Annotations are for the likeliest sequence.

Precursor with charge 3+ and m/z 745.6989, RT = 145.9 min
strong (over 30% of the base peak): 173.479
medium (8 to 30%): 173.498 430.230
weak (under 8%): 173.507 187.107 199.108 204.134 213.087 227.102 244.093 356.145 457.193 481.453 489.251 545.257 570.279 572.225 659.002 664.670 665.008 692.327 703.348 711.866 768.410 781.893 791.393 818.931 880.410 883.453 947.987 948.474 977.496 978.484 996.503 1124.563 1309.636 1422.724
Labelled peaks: 430.230 y4, 665.008 y17(3+) iso1, 664.670 y17(3+), 791.393 y7, 692.327 y6, 187.107 y2-17, 996.503 y17(2+), 1124.563 y9, 818.931 y14(2+), 1309.636 y11, 244.093 b3, 977.496 y8, 204.134 y2, 883.453 y15(2+), 711.866 y12(2+), 703.348 y12-17(2+), 356.145 internal PEE, 1422.724 y12, 545.257 y5, 489.251 y8(2+), 768.410 y13(2+), 457.193 internal PEET, 570.279 internal PEETI
ID: GADPEETILNAFK[+58.0055]VFDPEGK
ID confidence: 0.75
Competing matches: anything else (0.25)

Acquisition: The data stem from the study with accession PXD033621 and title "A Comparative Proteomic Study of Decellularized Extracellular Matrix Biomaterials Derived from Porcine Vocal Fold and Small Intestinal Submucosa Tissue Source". Taxonomy: Sus scrofa. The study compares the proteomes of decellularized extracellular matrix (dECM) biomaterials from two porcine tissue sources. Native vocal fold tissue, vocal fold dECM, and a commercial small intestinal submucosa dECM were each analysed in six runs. The sample: material: vocal fold; treatment: native (not decellularized). Proteolytic enzyme: trypsin. MS used: Orbitrap Fusion.